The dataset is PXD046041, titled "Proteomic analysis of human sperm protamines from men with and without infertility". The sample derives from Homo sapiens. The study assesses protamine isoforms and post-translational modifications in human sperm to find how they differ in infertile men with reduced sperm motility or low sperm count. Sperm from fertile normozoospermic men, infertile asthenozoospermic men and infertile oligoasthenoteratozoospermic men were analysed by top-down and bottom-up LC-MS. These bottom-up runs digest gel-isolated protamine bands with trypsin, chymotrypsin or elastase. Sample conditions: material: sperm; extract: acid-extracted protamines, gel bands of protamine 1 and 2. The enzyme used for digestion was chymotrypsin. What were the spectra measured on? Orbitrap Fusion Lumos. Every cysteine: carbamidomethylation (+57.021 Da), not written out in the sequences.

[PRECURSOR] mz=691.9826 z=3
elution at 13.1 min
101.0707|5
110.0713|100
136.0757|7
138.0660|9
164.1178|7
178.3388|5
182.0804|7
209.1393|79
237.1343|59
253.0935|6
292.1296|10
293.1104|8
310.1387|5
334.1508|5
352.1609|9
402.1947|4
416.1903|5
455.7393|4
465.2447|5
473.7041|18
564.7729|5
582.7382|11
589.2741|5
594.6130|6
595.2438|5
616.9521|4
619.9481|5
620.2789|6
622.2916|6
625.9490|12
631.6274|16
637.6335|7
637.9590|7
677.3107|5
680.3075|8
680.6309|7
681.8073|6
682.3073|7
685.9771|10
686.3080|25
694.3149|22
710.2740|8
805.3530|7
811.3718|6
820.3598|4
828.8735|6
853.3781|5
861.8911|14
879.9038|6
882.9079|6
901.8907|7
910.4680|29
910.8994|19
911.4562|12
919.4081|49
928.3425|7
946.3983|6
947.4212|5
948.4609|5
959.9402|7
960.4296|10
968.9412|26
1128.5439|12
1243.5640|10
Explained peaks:
- 182.0804: y1 +Y
- 310.1387: y2 +Q
- 910.4680: y7
- 455.7393: y7^2
- 1128.5439: y8 +W(+31.99)
- 564.7729: y8^2
- 1243.5640: y9 +D
- 622.2916: y9^2
- 805.3530: y12^2 +NDH
- 861.8911: y13^2 +I
- 919.4081: y14^2 +D
- 968.9412: y15^2 +V
- 237.1343: b2 +HV
- 352.1609: b3 +D
- 465.2447: b4 +I
- 694.3149: b6 +ND
- 416.1903: b7^2 +H
- 946.3983: b8 +D
- 473.7041: b8^2
- 582.7382: b9^2 +W(+31.99)
- 882.9079: b14^2
- 292.1296: y2-H2O
- 293.1104: y2-NH3
- 681.8073: y10-H2O^2
- 682.3073: y10-NH3^2
- 853.3781: y13-NH3^2
- 910.8994: y14-NH3^2
- 959.9402: y15-H2O^2
- 960.4296: y15-NH3^2
- 334.1508: b3-H2O
- 209.1393: a2
- 685.9771: prec-H2O^3
- 686.3080: prec-NH3^3
- 253.0935: int. DH
- 101.0707: imm(Q)
- 110.0713: imm(H)
- 136.0757: imm(Y)
Best hit: HVDINDHDW(+31.99)TRKSQQY (very likely, 90%)
PTMs: dioxidation on W9
Protein's organism: Homo sapiens
Measured neutral mass: 2072.926 Da
Residues whose order the peaks leave open: N5-D6, T10-Q14